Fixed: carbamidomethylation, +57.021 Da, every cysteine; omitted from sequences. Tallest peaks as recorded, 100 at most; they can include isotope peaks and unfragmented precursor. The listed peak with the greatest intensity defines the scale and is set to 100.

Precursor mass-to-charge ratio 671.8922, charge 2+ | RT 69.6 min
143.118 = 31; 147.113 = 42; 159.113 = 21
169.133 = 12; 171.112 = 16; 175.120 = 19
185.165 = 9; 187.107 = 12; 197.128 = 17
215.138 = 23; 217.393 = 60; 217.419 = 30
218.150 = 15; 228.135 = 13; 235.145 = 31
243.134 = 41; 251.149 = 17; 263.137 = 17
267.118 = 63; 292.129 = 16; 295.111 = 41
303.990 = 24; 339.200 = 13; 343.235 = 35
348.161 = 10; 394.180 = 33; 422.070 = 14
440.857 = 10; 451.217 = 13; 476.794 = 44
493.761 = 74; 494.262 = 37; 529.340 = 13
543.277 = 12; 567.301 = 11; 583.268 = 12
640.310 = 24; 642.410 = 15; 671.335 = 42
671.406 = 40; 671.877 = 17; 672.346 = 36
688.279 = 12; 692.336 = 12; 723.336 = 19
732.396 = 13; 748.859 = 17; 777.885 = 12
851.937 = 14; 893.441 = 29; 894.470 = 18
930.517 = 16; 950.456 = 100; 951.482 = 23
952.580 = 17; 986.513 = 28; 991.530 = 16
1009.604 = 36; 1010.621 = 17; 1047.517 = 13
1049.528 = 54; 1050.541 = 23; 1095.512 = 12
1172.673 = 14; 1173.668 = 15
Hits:
- AVYGPNVISVPVK (high)
Mods: none; Theoretical neutral mass: 1341.7656 Da; Bond coverage: 7 of 12; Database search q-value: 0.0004; Species: Bos taurus; Neutral mass: 1341.770 Da; Order taken from the database: A1-V2, P5-V7, S9-V10, P11-V12
Fragment matches: 143.12: a2, 147.11: y1, 171.11: b2, 343.24: y3, 476.79: y9²⁺, 529.34: y5, 642.41: y6, 952.58: y9, 1009.60: y10, 1172.67: y11, 1173.67: y11 13C
Likely interfering peptide: M(ox)FVGGLSWDTSK (2+, m/z 672.32): 295.11: b2, 394.18: b3, 723.34: y6, 893.44: y8, 950.46: y9, 1049.53: y10

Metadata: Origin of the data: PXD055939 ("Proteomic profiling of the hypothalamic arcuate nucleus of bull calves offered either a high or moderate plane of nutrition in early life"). Biological source: Bos taurus. Experimental condition: material: hypothalamic arcuate nucleus. Protein digestion was performed with trypsin. Acquisition: HCD on Q Exactive HF.